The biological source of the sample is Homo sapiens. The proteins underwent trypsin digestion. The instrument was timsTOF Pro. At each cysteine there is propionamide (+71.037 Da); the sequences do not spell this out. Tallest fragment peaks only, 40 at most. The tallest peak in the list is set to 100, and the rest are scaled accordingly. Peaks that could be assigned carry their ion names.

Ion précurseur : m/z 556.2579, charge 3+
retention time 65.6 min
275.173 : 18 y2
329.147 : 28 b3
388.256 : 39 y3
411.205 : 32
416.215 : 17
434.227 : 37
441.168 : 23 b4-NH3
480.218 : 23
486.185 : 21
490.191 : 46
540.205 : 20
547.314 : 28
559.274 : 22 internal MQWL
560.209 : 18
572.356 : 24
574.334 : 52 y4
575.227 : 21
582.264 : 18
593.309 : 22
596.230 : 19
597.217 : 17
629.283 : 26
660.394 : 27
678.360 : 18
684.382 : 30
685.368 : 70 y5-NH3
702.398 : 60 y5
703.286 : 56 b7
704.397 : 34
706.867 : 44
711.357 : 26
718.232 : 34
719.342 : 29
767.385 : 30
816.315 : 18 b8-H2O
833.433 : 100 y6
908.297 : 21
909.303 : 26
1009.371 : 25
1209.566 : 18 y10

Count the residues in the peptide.
A total of 14 residues.

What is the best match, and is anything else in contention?
* AQEESSAMMQWLQK, probability 99%